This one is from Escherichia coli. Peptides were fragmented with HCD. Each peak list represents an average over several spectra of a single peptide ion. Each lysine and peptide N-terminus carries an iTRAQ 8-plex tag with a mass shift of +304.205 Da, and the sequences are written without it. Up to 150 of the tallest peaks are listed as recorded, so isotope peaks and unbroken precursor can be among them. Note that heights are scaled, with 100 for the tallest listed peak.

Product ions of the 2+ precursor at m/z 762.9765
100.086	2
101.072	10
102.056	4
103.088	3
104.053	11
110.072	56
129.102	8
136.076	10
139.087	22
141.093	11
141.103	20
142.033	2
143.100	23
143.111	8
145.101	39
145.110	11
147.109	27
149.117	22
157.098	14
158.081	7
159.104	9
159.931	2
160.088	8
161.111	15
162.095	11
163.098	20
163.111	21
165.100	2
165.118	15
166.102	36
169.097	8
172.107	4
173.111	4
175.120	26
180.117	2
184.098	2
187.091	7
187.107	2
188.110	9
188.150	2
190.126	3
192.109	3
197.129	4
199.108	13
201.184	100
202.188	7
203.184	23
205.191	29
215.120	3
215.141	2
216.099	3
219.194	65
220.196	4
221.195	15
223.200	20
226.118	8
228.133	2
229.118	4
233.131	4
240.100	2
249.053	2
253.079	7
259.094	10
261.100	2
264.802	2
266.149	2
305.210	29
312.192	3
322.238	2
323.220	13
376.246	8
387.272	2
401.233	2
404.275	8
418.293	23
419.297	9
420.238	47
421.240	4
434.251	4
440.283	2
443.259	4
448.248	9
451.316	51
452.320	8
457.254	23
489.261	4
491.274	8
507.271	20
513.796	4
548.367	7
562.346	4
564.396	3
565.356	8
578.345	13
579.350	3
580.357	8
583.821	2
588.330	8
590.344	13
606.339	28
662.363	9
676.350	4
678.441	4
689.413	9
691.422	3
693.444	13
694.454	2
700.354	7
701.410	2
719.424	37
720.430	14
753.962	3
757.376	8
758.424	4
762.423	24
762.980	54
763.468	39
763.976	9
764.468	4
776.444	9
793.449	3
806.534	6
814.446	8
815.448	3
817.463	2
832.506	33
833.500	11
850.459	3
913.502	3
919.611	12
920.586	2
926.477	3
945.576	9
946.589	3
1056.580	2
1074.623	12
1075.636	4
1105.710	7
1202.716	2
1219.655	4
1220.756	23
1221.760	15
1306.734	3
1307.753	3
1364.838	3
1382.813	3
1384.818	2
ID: DSVLLLEK
Confidence: very strong
Modifications: only the fixed ones; Matched intensity: 26%; Bond coverage: 7 of 7; Protein's organism: Escherichia coli; Order not shown by the fragments: none
Matched peaks:
* 102.06 = imm. E
* 305.21 = cleaved tag
* 420.24 = b1+
* 421.24 = b1+ isotope
* 451.32 = y1+
* 452.32 = y1+ isotope
* 489.26 = b2-H2O+
* 507.27 = b2+
* 562.35 = y2-H2O+
* 578.35 = a3+
* 579.35 = a3+ isotope
* 580.36 = y2+
* 588.33 = b3-H2O+
* 606.34 = b3+
* 691.42 = a4+
* 693.44 = y3+
* 694.45 = y3+ isotope
* 701.41 = b4-H2O+
* 719.42 = b4+
* 720.43 = b4+ isotope
* 753.96 = p-H2O++
* 762.98 = p++
* 806.53 = y4+
* 832.51 = b5+
* 833.50 = b5+ isotope
* 919.61 = y5+
* 1074.62 = b7+
* 1075.64 = b7+ isotope
* 1105.71 = y7+